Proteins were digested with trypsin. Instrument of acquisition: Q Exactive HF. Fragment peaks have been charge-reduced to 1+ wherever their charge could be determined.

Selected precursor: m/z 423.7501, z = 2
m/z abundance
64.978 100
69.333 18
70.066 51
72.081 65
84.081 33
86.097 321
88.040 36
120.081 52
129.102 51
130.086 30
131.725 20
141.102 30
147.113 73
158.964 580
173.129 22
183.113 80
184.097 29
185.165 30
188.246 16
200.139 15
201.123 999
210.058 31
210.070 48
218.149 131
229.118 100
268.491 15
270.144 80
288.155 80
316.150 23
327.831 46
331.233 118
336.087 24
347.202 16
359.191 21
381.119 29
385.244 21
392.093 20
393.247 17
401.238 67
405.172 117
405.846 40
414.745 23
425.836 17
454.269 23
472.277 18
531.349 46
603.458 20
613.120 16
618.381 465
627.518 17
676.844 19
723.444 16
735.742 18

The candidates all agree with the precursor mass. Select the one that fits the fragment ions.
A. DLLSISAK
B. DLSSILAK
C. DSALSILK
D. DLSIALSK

Option B.

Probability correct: 99%
Fragment ions:
147.113	y_1
218.149	y_2
331.233	y_3
531.349	y_5
618.381	y_6
229.118	b_2
316.150	b_3
129.102	y_1-H2O
130.086	y_1-NH3
200.139	y_2-H2O
88.040	a_1
201.123	a_2
288.155	a_3
414.745	parent-H2O^2
385.244	internal-SILA
401.238	internal-LSSI
84.081	imm(K-NH3)
86.097	imm(L/I)